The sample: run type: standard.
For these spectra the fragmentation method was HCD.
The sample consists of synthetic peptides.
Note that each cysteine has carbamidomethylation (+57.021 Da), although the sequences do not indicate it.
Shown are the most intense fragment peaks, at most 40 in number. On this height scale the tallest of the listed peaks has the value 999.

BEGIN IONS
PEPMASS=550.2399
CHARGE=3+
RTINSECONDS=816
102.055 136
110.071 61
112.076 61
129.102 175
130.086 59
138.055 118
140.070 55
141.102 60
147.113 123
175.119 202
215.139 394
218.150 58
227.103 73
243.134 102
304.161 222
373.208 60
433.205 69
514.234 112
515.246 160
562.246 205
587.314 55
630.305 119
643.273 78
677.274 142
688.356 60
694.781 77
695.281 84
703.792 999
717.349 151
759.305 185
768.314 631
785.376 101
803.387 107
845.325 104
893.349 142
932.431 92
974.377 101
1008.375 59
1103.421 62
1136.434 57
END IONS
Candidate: LEGGRQDSEDEEER
Match probability: 0.99
Chemical formula: C63H101N21O31
Share of listed intensity explained: 63%
Measured neutral mass: 1647.698 Da
Residues whose order the peaks leave open: G3-R5, S8-E9
Assignments: 175.119: y1; 304.161: y2; 433.205: y3; 562.246: y4; 677.274: y5; 893.349: y7; 1008.375: y8; 1136.434: y9; 703.792: y12++; 768.314: y13++; 243.134: b2; 694.781: y12-H2O++; 695.281: y12-NH3++; 759.305: y13-H2O++; 215.139: a2; 102.055: imm. E